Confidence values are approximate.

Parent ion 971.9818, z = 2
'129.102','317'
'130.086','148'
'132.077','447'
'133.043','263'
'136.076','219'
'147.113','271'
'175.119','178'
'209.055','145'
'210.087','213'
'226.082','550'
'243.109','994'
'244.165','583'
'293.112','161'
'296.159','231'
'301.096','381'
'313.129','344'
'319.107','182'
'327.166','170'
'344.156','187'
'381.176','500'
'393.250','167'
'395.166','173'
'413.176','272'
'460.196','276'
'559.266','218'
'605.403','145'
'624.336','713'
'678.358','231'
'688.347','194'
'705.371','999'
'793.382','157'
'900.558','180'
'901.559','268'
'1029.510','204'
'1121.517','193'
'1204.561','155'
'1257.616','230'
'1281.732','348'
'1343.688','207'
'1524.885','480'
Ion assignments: b2 (243.109), b2-NH3 (226.082), y1-H2O (129.102), b4-H2O (413.176), y1 (147.113), y9 (1257.616), imm Y (136.076), b3 (344.156), y3 (393.250), y1-NH3 (130.086)
Likeliest peptide: NQTSVGVYELEW(+15.99)QFVK (confidence 35%); none of these (confidence 65%)
Precursor neutral mass: 1941.949 Da

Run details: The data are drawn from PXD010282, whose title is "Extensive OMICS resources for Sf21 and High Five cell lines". Organisms in this study: Spodoptera frugiperda and Trichoplusia ni. The sample: strain: Sf21; material: cells; extract: tryptic peptides, high pH reversed-phase prefractionated; method: MaxQuant Andromeda peak list, HCD FTMS. The digest was prepared with trypsin. The peak lists were processed by MaxQuant, which moves fragments of known charge to their 1+ m/z.